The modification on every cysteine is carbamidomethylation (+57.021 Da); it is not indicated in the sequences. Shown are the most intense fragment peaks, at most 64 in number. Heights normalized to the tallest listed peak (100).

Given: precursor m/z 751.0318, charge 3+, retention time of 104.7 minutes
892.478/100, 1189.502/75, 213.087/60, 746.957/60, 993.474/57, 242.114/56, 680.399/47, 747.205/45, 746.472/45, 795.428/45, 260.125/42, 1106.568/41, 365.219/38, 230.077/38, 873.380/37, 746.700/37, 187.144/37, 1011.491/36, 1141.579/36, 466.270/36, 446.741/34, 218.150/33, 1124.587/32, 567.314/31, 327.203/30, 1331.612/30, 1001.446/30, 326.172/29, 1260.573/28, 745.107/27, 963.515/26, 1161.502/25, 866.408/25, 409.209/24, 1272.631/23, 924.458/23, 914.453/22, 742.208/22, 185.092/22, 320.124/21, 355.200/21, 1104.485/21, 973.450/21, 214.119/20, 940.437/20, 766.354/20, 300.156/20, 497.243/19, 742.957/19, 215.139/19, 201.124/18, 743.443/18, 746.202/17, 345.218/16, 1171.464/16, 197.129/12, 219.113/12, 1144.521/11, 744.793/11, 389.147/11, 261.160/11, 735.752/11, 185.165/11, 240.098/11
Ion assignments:
218.150 y2 +AK
365.219 y3 +F
466.270 y4 +T
567.314 y5 +T
680.399 y6 +L
795.428 y7 +D
892.478 y8 +P
446.741 y8^2+
963.515 y9 +A
866.408 y16^2+
260.125 b3 +TGT
873.380 b8
1001.446 b9 +Q
1189.502 b11 +MG
201.124 y2-NH3
242.114 b3-H2O
355.200 b4-H2O
973.450 a9
1161.502 a11
326.172 int(PDL)
Ranked matches:
1. TGTLFAMEQMGVAPDLTTFAK with a sodium ion in place of a proton (+21.982 Da); the site is not settled, 0.90

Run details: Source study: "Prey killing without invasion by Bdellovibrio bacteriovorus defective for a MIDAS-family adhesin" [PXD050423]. Digestion: trypsin. Peptides were fragmented with HCD and the spectra were recorded on Q Exactive.